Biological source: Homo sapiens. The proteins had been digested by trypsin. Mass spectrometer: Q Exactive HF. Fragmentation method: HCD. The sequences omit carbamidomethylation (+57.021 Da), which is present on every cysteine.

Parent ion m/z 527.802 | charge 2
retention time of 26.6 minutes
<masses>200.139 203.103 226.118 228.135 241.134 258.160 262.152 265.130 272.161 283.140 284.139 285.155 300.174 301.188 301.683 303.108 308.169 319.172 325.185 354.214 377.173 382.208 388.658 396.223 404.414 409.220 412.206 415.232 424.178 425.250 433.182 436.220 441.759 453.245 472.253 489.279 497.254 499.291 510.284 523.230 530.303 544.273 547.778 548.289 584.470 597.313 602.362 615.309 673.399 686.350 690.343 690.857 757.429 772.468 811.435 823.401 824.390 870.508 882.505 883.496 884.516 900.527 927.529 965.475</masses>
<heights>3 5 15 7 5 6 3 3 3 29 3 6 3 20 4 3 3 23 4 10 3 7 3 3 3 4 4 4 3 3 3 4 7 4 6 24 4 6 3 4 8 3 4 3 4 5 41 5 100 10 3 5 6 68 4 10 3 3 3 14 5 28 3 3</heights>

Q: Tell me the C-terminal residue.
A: Arginine (R)

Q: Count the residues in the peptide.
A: Its length is 10 residues.

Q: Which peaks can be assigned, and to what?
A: y(2) +SR = 262.152, y(3) +G = 319.172, y(4) +K(ac) = 489.279, y(5) +L = 602.362, y(5)++ = 301.683, y(6) +A = 673.399, y(7) +V = 772.468, y(8) +Q = 900.527, y(9)++ +P = 499.291, b(3) +GPQ = 283.140, b(4) +V = 382.208, b(5) +A = 453.245, y(4)-NH3 = 472.253, y(8)-NH3 = 883.496, y(8)-H2O++ = 441.759, b(3)-H2O = 265.130, b(5)-NH3 = 436.220, a(4) = 354.214, a(5) = 425.250, int QV-CO = 200.139, int PQ = 226.118, int QV = 228.135, int PQV = 325.185, int PQVA = 396.223

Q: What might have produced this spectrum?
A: GPQVALK(ac)GSR
Match confidence: 0.99
Competing matches: nothing close

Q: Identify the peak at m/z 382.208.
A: Identity of m/z 382.208: b(4) - the first 4 residues (GPQV), charge 1+.